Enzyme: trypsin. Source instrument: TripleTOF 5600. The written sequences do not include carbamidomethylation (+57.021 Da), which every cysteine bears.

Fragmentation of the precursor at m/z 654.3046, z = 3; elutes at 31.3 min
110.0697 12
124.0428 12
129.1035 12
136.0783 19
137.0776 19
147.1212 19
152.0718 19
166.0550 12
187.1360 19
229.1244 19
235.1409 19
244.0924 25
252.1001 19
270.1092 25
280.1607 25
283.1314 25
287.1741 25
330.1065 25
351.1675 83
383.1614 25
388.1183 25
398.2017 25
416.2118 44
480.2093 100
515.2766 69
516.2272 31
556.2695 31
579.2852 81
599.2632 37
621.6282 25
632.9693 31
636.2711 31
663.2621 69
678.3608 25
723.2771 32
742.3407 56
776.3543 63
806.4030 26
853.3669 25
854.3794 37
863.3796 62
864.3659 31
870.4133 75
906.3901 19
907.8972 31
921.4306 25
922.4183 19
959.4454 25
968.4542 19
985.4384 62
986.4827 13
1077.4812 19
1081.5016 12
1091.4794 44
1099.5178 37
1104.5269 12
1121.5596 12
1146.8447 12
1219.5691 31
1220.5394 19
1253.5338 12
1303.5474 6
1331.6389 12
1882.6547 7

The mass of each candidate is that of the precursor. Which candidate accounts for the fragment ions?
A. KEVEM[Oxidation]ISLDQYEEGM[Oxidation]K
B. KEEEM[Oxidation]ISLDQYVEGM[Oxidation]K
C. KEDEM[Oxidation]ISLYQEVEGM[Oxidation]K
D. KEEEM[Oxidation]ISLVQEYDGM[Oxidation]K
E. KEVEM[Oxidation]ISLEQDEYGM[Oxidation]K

Option B.

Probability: 0.90
Annotation:
* 129.1035 = y1-H2O+
* 136.0783 = imm Y
* 244.0924 = internal DQ
* 351.1675 = y3+
* 416.2118 = y4-CH4SO+
* 480.2093 = y4+
* 516.2272 = b4+
* 579.2852 = y5+
* 599.2632 = b5-CH4SO+
* 632.9693 = parent-CH4SO+++
* 663.2621 = b5+
* 742.3407 = y6+
* 776.3543 = b6+
* 806.4030 = y7-CH4SO+
* 853.3669 = y7-NH3+
* 863.3796 = b7+
* 870.4133 = y7+
* 907.8972 = b15++
* 921.4306 = y8-CH4SO+
* 959.4454 = b8-NH3+
* 985.4384 = y8+
* 1081.5016 = y9-NH3+
* 1091.4794 = b9+
* 1219.5691 = b10+